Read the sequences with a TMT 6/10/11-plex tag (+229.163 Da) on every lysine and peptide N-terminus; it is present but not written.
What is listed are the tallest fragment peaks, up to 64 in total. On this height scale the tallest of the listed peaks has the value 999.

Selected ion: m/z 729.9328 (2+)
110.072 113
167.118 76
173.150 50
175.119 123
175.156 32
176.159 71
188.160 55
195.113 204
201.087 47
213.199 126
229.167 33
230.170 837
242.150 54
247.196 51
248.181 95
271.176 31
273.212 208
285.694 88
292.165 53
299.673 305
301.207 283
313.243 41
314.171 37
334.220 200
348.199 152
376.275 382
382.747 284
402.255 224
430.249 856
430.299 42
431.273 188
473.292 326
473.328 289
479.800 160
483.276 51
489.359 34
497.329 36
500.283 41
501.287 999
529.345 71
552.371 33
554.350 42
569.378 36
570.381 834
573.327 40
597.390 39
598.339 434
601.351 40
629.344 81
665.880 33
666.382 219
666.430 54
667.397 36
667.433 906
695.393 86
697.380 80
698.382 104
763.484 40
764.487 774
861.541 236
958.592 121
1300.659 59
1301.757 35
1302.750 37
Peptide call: AEAPPPPPPK
Estimated probability: 99%
Formula: C63[13C]8H113N13[15N]2O17; Monoisotopic mass: 1457.8648 Da; Precursor mass error: -9.4 ppm; Explained intensity: 76%; Cleavages seen: 9 of 9; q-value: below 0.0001; Source protein: Ryanodine receptor 1 (RYR1, A0A3Q2ID92); Position in protein: 4521-4530; Taxon: Equus caballus
What each peak is:
376.28 y1
473.33 y2
570.38 y3
667.43 y4
764.49 y5
382.75 y5 2+
861.54 y6
431.27 y6 2+
958.59 y7
479.80 y7 2+
301.21 b1
430.25 b2
501.29 b3
598.34 b4
695.39 b5
552.37 y3-H2O
483.28 b3-H2O
273.21 a1
402.26 a2
473.29 a3
667.40 a5
167.12 int(PP-CO)
195.11 int(PP)
201.09 int(EA)
292.17 int(PPP)
230.17 tag ion

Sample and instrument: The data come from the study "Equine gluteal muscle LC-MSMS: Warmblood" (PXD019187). The sample is from Equus caballus. The study asks which molecular changes drive myofibrillar myopathy (MFM) in Warmblood horses. Gluteus medius biopsies from 5 MFM and 4 control Warmblood horses were profiled by TMT10 quantitative proteomics alongside a separate mRNA-seq dataset. Sample details: strain: Warmblood; material: gluteus medius muscle; mixed groups: myofibrillar myopathy and control horses in one TMT10 set; extract: RIPA buffer protein extract, tryptic peptides. For digestion, trypsin was used. The mass spectrometer used for acquisition was Q Exactive HF.